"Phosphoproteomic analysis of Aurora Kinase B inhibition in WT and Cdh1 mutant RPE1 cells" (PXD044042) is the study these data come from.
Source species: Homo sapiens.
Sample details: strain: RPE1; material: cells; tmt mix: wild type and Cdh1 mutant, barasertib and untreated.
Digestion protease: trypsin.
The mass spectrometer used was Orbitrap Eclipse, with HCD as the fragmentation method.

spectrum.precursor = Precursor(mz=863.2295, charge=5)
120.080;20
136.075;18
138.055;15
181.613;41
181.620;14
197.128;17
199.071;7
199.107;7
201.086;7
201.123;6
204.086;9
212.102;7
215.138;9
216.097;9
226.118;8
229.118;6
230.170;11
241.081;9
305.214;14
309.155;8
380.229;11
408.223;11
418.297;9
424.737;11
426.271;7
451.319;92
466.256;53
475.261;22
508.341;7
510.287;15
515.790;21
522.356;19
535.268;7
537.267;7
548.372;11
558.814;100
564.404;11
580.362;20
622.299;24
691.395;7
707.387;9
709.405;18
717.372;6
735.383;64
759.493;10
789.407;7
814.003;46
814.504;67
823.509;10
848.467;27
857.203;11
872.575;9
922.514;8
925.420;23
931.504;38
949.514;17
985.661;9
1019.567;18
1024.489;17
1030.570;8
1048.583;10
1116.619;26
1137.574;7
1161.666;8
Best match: (tmtpro)-DDSIITVLTGNGDYYSSGNDLTNFTDIPPGGVEEK(tmtpro)
Probability: 0.90
Lower-ranked matches: none found
Modifications: a TMTpro tag on the N-terminus and a TMTpro tag on K35
Theoretical neutral mass: 4311.1204 Da
Precursor error: -2.1 ppm
Share of listed intensity explained: 56%
Protein: Enoyl-CoA delta isomerase 2 (ECI2, O75521)
Location: 182-216
Taxon: Homo sapiens
Stretches of unproven order: D1-D2, T9-I27, G30-V32
Identified fragments:
120.080;20 immonium F
136.075;18 immonium Y
138.055;15 n/a
181.613;41 n/a
181.620;14 n/a
197.128;17 IT-H2O internal
199.071;7 n/a
199.107;7 n/a
201.086;7 n/a
201.123;6 SI internal
204.086;9 n/a
212.102;7 PGG internal
215.138;9 IT internal
216.097;9 TN internal
226.118;8 n/a
229.118;6 DL internal
230.170;11 n/a
241.081;9 n/a
305.214;14 tag ion
309.155;8 PPGG internal
380.229;11 n/a
408.223;11 PPGGV internal
418.297;9 n/a
424.737;11 y5-NH3^2+
426.271;7 n/a
451.319;92 y1
466.256;53 n/a
475.261;22 n/a
508.341;7 n/a
510.287;15 y7^2+
515.790;21 n/a
522.356;19 n/a
535.268;7 b2
537.267;7 PPGGVE internal
548.372;11 n/a
558.814;100 y8^2+
564.404;11 n/a
580.362;20 y2
622.299;24 b3
691.395;7 y3-H2O
707.387;9 a4
709.405;18 y3
717.372;6 b4-H2O
735.383;64 b4
759.493;10 n/a
789.407;7 n/a
814.003;46 n/a
814.504;67 n/a
823.509;10 n/a
848.467;27 b5
857.203;11 n/a
872.575;9 n/a
922.514;8 y6
925.420;23 n/a
931.504;38 b6-H2O
949.514;17 b6
985.661;9 n/a
1019.567;18 y7
1024.489;17 n/a
1030.570;8 b7-H2O
1048.583;10 b7
1116.619;26 y8
1137.574;7 n/a
1161.666;8 b8